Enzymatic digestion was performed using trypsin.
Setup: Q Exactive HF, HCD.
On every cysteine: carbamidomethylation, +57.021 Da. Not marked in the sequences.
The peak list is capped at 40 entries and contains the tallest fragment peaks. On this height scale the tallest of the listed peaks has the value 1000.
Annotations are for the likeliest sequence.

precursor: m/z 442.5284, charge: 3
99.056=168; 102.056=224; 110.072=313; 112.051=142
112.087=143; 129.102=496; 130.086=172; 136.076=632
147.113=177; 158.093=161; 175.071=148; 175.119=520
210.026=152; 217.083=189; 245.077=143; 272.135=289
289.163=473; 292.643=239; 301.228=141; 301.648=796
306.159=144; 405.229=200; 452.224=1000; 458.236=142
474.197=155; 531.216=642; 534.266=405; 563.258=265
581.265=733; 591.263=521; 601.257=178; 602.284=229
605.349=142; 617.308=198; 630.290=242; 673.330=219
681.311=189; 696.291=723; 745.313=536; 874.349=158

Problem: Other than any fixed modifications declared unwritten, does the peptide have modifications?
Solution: No reportable modification.

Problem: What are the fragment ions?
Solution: y1 +R (175.119); y2 +N (289.163); y3 +Y (452.224); y4 +E (581.265); y5 +D (696.291); y9++ (591.263); b5 (531.216); b6 +V (630.290); b7 +D (745.313); b8 +E (874.349); y1-NH3 (158.093); y2-NH3 (272.135); y4-H2O (563.258); a6 (602.284); DE-CO internal (217.083); DE internal (245.077); SDRD internal (474.197); immonium E (102.056); immonium R-NH3 (112.087); immonium Y (136.076)

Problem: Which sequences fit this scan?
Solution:
#1 GSDRDVDEYNR	confident

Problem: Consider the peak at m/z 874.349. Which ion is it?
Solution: The peak at m/z 874.349 belongs to b8, i.e. the first 8 residues (GSDRDVDE), charge 1+.

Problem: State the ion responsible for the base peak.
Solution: That peak, m/z 452.224, is y3: the last 3 residues (YNR), charge 1+.

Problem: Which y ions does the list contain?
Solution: y1, y2, y3, y4, y5 and y9.